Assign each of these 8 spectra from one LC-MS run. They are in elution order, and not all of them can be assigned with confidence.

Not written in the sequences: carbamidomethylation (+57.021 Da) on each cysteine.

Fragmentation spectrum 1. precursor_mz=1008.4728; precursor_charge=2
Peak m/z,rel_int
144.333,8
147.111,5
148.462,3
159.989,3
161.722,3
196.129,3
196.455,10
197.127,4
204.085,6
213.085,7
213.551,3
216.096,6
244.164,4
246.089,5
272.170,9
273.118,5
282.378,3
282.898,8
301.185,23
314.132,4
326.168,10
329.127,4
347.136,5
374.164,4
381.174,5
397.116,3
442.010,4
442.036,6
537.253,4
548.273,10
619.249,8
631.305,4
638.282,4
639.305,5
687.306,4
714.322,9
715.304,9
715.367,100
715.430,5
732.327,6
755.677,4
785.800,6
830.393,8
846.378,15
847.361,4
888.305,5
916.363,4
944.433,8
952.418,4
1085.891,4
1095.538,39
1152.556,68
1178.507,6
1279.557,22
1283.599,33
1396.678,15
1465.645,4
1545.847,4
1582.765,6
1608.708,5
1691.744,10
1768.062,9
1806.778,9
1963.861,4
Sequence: MNTSGQLMGPPADPSTSAPR with an M+1 precursor
Match probability: 0.90
Mods: none
Theoretical neutral mass: 2013.9248 Da
Matched intensity: 57%
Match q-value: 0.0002
Protein: DNA ligase (LIG3, A0A671V693)
Order not fixed by the main ion series: M1-N2, S4-Q6, P10-A12, P14-A18, P19-R20
Marked peaks: 272.17 -> y2; 715.37 -> y7; 830.39 -> y8; 1095.54 -> y11; 548.27 -> y11^2+; 1152.56 -> y12; 1283.60 -> y13; 1396.68 -> y14; 246.09 -> b2; 347.14 -> b3; 619.25 -> b6; 732.33 -> b7; 329.13 -> b3-H2O; 714.32 -> b7-H2O; 715.30 -> b7-NH3; 213.09 -> int(DP); 216.10 -> int(NT); 273.12 -> int(SGQ); 374.16 -> int(TSGQ); 381.17 -> int(PPAD)

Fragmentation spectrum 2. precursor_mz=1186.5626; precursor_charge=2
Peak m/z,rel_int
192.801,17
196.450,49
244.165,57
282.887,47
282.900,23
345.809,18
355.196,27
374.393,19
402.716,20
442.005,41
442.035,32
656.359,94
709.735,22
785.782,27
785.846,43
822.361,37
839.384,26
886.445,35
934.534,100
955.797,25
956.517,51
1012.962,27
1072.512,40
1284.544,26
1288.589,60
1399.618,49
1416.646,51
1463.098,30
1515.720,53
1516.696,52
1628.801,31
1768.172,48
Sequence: SASNGPTEIVQTN(+0.98)GETEPSVEPK
Match probability: 0.90
Mods: deamidation on N13
Theoretical neutral mass: 2371.1027 Da
Matched intensity: 41%
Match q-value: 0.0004
Protein: AP-1 complex subunit gamma (AP1G1, A0A671XXD9)
Order not fixed by the main ion series: S1-E8, T12-N13, G14-E15, T16-E17, P18-E21, P22-K23
Marked peaks: 244.17 -> y2; 656.36 -> y6; 886.45 -> y8; 1072.51 -> y10; 1288.59 -> y12; 1416.65 -> y13; 1515.72 -> y14; 1628.80 -> y15; 355.20 -> y3-H2O; 1399.62 -> y13-NH3; 839.38 -> b9-H2O

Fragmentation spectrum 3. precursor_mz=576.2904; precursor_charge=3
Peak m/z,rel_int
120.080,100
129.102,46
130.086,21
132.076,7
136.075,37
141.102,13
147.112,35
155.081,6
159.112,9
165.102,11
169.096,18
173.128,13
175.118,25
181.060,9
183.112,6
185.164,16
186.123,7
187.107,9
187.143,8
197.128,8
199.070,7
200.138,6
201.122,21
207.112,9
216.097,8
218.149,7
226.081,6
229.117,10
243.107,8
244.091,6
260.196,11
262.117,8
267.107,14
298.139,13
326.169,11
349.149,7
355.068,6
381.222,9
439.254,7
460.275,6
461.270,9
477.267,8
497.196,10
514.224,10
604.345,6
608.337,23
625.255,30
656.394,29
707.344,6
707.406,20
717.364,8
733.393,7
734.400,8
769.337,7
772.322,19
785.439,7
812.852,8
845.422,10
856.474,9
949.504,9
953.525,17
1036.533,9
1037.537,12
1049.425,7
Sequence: HETEQFPAEPVELAK with an M+2 precursor
Match probability: 0.99
Mods: none
Theoretical neutral mass: 1723.8417 Da
Matched intensity: 48%
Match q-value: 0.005
Protein: Transcription elongation factor SPT6 (SUPT6H, A0A671U1N2)
Order not fixed by the main ion series: H1-E2, T3-E4, P10-V11, E12-L13
Marked peaks: 147.11 -> y1; 218.15 -> y2; 460.28 -> y4; 656.39 -> y6; 785.44 -> y7; 856.47 -> y8; 953.53 -> y9; 477.27 -> y9^2+; 267.11 -> b2; 497.20 -> b4; 625.26 -> b5; 772.32 -> b6; 129.10 -> y1-H2O; 130.09 -> y1-NH3; 200.14 -> y2-H2O; 201.12 -> y2-NH3; 298.14 -> int(PAE); 326.17 -> int(EPV); 439.25 -> int(PVEL); 120.08 -> imm F

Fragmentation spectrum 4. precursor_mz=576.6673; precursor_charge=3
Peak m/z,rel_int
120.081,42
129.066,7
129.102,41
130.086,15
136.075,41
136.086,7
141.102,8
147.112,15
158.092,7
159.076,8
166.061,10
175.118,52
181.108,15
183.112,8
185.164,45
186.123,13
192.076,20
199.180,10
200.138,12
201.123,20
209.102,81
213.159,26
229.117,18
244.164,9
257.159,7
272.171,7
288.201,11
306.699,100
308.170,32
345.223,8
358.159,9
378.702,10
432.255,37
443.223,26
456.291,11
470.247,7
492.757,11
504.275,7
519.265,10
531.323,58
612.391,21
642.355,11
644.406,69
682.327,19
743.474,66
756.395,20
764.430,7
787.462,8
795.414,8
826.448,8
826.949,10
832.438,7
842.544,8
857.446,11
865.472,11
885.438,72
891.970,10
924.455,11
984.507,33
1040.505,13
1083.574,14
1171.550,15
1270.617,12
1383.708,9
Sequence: QVSELAQDLANKLGLK with an M+1 precursor
Match probability: 0.25
Other candidates: TVAAGQSPSKGLVVEKR with an M+1 precursor (prob. 0.10)
Marked peaks (best match): 147.11 -> y1; 743.47 -> y7; 756.40 -> b7; 984.51 -> b9; 129.10 -> y1-H2O; 130.09 -> y1-NH3; 200.14 -> a2

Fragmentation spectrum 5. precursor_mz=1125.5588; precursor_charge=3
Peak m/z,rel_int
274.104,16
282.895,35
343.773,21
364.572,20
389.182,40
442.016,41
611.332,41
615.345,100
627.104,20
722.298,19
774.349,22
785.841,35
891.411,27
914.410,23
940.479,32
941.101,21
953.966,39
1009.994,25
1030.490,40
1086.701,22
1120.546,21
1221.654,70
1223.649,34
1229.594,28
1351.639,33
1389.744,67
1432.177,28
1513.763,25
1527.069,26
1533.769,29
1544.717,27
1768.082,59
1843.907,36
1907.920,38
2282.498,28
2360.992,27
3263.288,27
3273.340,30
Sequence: ATLPQYASSASVYQPEM(+15.99)GSPAPAITSHPGVTNK with an M+1 precursor
Match probability: 0.55
Marked peaks: 615.35 -> y6; 940.48 -> y9; 1221.65 -> y12; 611.33 -> y12^2+; 1389.74 -> y14; 953.97 -> y19^2+; 1432.18 -> y28^2+; 389.18 -> int(PQY)

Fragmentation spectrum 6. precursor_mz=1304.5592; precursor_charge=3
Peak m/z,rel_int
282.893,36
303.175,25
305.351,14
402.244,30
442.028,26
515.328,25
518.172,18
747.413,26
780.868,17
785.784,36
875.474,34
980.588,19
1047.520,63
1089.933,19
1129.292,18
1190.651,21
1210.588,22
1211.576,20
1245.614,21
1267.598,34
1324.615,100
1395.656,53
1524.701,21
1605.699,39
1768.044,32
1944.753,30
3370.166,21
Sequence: DADTDSVNTMVVHEDEGEGGEAEQAGGYGDQTMLVQR with an M+1 precursor
Match probability: 0.65
Other candidates: DADTDSVNTMVVHEDEGEGGEAEQ(+0.98)AGGYGDQTMLVQR (prob. 0.20)
Protein: non-specific serine/threonine protein kinase (MINK1, A0A671XY21)
Marked peaks (best match): 303.18 -> y2; 402.24 -> y3; 515.33 -> y4; 747.41 -> y6; 875.47 -> y7; 1047.52 -> y9; 1210.59 -> y10; 1267.60 -> y11; 1324.62 -> y12; 1395.66 -> y13; 518.17 -> b5; 1944.75 -> b18

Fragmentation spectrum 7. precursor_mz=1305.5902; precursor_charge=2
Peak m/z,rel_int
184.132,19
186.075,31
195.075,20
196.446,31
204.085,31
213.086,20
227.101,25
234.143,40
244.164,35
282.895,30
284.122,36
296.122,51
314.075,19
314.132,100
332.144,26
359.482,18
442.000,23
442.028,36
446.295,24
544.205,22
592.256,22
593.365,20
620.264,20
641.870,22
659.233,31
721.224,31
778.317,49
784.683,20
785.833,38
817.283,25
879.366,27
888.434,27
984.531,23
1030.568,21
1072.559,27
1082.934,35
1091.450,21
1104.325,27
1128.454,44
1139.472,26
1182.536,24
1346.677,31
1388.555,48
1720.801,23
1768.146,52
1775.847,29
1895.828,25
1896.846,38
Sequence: MDANCEIWAGDHHTSFSGFLVSK with an M+1 precursor
Match probability: 0.85
Mods: only the fixed ones
Theoretical neutral mass: 2608.1475 Da
Matched intensity: 17%
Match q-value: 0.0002
Protein: Complement C1q-like protein 4 (LOC115589657, A0A671VUV6)
Order not fixed by the main ion series: M1-E6, W8-D11, T14-G18, L20-V21, S22-K23
Marked peaks: 234.14 -> y2; 446.30 -> y4; 593.37 -> y5; 1072.56 -> y10; 1346.68 -> y12; 1775.85 -> y16; 888.43 -> y16^2+; 721.22 -> b6; 817.28 -> b7-NH3

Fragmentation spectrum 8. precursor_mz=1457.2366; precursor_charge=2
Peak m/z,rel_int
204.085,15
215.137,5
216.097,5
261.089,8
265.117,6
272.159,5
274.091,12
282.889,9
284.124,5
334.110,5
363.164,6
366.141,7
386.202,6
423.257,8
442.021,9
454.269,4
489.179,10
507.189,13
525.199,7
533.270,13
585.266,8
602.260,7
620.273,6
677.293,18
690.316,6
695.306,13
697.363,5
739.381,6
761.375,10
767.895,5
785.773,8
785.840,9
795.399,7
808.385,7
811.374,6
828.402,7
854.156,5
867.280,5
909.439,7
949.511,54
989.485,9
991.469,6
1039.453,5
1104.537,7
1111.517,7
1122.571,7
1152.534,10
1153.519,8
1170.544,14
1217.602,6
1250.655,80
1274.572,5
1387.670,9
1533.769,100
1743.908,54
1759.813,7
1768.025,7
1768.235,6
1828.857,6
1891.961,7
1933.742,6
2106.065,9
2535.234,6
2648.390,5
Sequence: EMYTLGITNFPIPGEPGFPLNAMYIK
Match probability: 0.90
Mods: none
Theoretical neutral mass: 2912.4493 Da
Matched intensity: 63%
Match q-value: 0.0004
Protein: Actin-related protein 2/3 complex subunit 3 (ARPC3, A0A671XAU3)
Order not fixed by the main ion series: E1-M2, Y3-T4, L5-G6, N9-F10, P11-I12, P13-E15, P16-F18, P19-L20, N21-M23, Y24-K26
Marked peaks: 423.26 -> y3; 739.38 -> y6; 949.51 -> y8; 1250.66 -> y11; 1533.77 -> y14; 1743.91 -> y16; 2106.07 -> y19; 261.09 -> b2; 525.20 -> b4; 695.31 -> b6; 808.39 -> b7; 909.44 -> b8; 1170.54 -> b10; 507.19 -> b4-H2O; 620.27 -> b5-H2O; 677.29 -> b6-H2O; 1152.53 -> b10-H2O; 1153.52 -> b10-NH3; 215.14 -> int(TL); 216.10 -> int(TN); 265.12 -> int(YT); 272.16 -> int(TLG); 284.12 -> int(PGE); 363.16 -> int(TNF); 386.20 -> int(GITN); 585.27 -> int(PGEPGF)

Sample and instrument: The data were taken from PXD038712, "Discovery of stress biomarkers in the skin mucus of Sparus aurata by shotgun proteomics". Sample: Sparus aurata. The sample: material: skin mucus; treatment: repeated net-handling. The protease here was trypsin. These spectra were measured on Q Exactive.